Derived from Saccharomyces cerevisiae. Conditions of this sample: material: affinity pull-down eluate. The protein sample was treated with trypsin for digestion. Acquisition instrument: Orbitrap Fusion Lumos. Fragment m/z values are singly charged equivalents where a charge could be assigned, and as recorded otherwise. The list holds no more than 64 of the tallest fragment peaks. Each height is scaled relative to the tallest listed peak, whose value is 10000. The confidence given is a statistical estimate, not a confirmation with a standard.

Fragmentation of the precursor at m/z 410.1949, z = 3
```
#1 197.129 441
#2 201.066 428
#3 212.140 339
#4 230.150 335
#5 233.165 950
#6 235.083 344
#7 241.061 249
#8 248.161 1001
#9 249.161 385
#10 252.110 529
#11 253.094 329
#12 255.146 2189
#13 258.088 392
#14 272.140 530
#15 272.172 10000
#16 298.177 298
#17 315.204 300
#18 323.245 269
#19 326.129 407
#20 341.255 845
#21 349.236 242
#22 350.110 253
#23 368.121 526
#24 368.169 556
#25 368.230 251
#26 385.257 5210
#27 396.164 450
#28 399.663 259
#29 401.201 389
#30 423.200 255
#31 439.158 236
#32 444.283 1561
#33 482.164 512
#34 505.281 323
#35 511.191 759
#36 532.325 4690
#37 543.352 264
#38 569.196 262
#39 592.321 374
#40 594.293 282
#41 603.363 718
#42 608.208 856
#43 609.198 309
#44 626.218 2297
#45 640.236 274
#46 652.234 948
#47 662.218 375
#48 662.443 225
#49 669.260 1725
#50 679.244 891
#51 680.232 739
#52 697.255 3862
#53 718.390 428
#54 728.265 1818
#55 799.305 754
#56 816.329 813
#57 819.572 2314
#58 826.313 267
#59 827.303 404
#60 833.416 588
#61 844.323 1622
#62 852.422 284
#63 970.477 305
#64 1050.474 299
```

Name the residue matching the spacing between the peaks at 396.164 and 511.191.
For a gap of 115.027, the match is aspartate (D), with residue mass 115.027.

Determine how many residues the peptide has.
It contains 11 residues.

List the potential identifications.
GSNHDDAFLPR
Assignment confidence: high

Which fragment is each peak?
272.172: y2+, 385.257: y3+, 532.325: y4+, 697.255: b7+, 626.218: b6+, 255.146: y2-NH3+, 669.260: a7+, 844.323: b8+, 679.244: b7-H2O+, 608.208: b6-H2O+, 816.329: a8+, 511.191: b5+, 680.232: b7-NH3+, 603.363: y5+, 833.416: y7+, 368.169: a4+, 252.110: int. NH, 368.121: int. HDD, 482.164: int. NHDD, 396.164: b4+, 718.390: y6+, 827.303: b8-NH3+, 253.094: int. HD, 970.477: y8+, 826.313: b8-H2O+, 368.230: y3-NH3+, 439.158: int. HDDA

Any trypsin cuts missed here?
No missed cleavages.

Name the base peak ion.
m/z 272.172 is identified as y2+, representing the last 2 residues (PR), charge 1+.

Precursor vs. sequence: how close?
The deviation from the calculated m/z of 410.1950 is -0.3 ppm.